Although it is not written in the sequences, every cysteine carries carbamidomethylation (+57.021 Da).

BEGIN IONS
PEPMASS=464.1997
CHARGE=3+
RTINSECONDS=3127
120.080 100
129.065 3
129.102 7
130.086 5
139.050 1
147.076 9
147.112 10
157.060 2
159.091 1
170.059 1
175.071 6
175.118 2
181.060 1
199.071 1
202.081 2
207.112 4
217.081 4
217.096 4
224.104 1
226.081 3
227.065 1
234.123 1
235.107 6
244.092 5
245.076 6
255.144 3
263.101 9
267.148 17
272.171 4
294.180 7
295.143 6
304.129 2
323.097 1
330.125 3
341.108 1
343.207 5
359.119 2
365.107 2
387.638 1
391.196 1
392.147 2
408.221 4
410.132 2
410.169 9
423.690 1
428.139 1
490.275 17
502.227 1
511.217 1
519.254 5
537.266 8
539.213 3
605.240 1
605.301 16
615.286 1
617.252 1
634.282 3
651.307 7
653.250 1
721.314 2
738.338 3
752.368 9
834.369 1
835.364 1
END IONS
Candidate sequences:
1. FFDENSNENFK, probability 99%
Elemental formula: C62H83N15O22
Mass error: -4.6 ppm
Share of listed intensity explained: 68%
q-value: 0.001
Taxon: Nitrososphaera viennensis
Observed mass: 1389.577 Da
Explained peaks: 147.112 = y1; 294.180 = y2; 408.221 = y3; 537.266 = y4; 651.307 = y5; 738.338 = y6; 295.143 = b2; 410.169 = b3; 539.213 = b4; 653.250 = b5; 129.102 = y1-18; 130.086 = y1-17; 391.196 = y3-17; 519.254 = y4-18; 634.282 = y5-17; 721.314 = y6-17; 834.369 = y7-18; 267.148 = a2; 511.217 = a4; 202.081 = internal-NS; 217.081 = internal-DE-28; 226.081 = internal-EN-18; 227.065 = internal-DE-18; 235.107 = internal-FD-28; 244.092 = internal-EN; 245.076 = internal-DE; 263.101 = internal-FD; 341.108 = internal-DEN-18; 359.119 = internal-DEN; 392.147 = internal-FDE; 120.080 = imm(F)

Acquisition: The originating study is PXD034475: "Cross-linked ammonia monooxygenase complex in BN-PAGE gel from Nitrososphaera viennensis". The material is from Nitrososphaera viennensis EN76. Experimental condition: strain: EN76; material: membrane protein complex (ammonia monooxygenase band); treatment: DSSO cross-linking; medium: freshwater medium with ammonium chloride and pyruvate, continuous culture; extract: DDM membrane extract, BN-PAGE band 7. The peptides come from proteins digested with trypsin. MS/MS on Q Exactive HF, fragmentation by HCD.